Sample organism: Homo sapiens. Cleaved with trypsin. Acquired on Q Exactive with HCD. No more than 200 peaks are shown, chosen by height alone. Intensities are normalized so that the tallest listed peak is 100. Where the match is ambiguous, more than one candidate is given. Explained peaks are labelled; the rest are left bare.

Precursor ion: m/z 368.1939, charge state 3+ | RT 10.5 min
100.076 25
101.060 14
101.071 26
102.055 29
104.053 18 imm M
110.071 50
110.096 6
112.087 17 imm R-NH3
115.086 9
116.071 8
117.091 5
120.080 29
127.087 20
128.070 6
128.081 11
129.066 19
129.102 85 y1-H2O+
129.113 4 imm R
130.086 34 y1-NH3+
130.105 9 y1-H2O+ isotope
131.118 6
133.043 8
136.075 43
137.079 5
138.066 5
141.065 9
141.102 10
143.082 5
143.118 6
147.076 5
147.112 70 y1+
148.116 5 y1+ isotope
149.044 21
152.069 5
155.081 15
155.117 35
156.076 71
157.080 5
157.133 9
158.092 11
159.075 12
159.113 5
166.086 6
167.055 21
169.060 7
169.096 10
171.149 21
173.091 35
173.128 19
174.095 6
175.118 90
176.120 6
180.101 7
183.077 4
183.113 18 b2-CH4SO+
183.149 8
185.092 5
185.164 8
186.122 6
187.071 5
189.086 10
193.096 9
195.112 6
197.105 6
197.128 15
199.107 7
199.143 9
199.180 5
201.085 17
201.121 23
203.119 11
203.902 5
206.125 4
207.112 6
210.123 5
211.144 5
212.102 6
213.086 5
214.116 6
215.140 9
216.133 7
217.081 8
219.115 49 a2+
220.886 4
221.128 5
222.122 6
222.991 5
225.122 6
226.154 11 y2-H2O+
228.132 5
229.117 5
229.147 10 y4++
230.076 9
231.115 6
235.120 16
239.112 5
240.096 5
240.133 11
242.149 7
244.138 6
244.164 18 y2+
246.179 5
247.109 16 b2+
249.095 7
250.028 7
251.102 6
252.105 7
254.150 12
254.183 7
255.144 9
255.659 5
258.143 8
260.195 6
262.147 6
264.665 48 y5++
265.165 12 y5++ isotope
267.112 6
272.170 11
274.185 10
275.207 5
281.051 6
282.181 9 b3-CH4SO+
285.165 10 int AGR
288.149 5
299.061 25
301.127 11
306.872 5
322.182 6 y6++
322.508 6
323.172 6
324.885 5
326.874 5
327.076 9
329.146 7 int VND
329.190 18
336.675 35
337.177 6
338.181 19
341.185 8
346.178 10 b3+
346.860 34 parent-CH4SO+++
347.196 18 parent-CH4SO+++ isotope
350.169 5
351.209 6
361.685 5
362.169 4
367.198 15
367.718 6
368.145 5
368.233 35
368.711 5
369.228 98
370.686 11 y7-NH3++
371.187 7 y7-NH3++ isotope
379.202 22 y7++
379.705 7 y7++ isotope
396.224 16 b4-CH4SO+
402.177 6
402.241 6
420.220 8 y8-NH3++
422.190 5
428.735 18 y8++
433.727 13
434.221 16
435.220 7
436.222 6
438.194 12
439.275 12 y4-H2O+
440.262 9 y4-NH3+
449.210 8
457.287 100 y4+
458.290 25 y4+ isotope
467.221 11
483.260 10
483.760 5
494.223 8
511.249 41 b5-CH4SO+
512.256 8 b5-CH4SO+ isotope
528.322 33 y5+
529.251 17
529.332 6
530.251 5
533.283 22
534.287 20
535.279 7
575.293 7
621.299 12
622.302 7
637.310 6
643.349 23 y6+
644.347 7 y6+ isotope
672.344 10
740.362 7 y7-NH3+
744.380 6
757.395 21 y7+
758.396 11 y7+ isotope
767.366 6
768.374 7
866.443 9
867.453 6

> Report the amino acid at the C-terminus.
Lysine, symbol K.

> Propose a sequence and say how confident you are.
M[Oxidation]VVNDAGRPK (high, 99%)

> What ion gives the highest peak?
The peak at m/z 457.287 is y4+: the last 4 residues (GRPK), charge 1+.

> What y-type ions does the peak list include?
y1, y2, y4, y5, y6, y7 and y8.